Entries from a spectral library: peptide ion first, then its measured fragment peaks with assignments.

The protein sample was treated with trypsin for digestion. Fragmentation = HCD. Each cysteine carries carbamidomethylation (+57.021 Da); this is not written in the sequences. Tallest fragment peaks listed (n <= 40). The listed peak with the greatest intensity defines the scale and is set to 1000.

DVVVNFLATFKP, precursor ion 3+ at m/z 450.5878
[116.07, 133] "y1+"
[120.08, 700] "imm F"
[127.09, 82]
[129.10, 1000]
[142.09, 111]
[169.10, 76]
[171.15, 210] "VV-CO internal"
[173.09, 31] "AT internal"
[187.11, 854] "a2+"
[199.14, 117] "VV internal"
[214.12, 105] "VN internal"
[215.10, 335] "b2+"
[221.13, 45]
[234.12, 65] "NF-CO internal"
[244.17, 140] "y2+"
[262.12, 79] "NF internal"
[268.17, 41]
[276.17, 312] "FK internal"
[302.15, 105]
[313.19, 113] "VVN internal"
[314.17, 249] "b3+"
[316.17, 30]
[361.19, 64] "VNF internal"
[375.20, 55] "NFL internal"
[377.15, 36]
[377.22, 35] "TFK internal"
[391.23, 28] "y3+"
[413.24, 69] "b4+"
[415.24, 34]
[428.21, 29]
[430.25, 42]
[448.26, 29] "ATFK internal"
[460.26, 34] "y8-H2O++"
[476.21, 39]
[492.28, 40] "y4+"
[527.28, 49] "b5+"
[545.31, 36] "y5-H2O+"
[563.32, 145] "y5+"
[575.28, 31]
[674.35, 85] "b6+"
Conf.: 0.99

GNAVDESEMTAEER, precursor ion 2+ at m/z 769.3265
[120.08, 77]
[127.05, 117]
[129.10, 75]
[143.12, 133]
[147.11, 92]
[155.04, 93] "b2-NH3+"
[172.07, 921] "b2+"
[175.12, 196] "y1+"
[198.09, 71]
[202.08, 88]
[226.08, 72] "b3-NH3+"
[243.11, 1000] "b3+"
[260.20, 101]
[283.14, 116]
[297.16, 277]
[304.16, 230] "y2+"
[311.14, 180]
[314.18, 81] "a4+"
[331.23, 139]
[342.18, 83] "b4+"
[364.15, 57]
[440.18, 177] "b5-NH3+"
[460.28, 79]
[504.24, 164] "y4+"
[511.22, 226]
[605.29, 199] "y5+"
[721.32, 72]
[736.33, 264] "y6+"
[865.37, 210] "y7+"
[906.41, 87]
[907.42, 118]
[908.42, 87]
[952.41, 441] "y8+"
[1019.50, 62]
[1020.51, 122]
[1063.42, 72]
[1081.45, 330] "y9+"
[1178.46, 87] "y10-H2O+"
[1196.47, 870] "y10+"
[1295.54, 184] "y11+"
Conf.: 0.99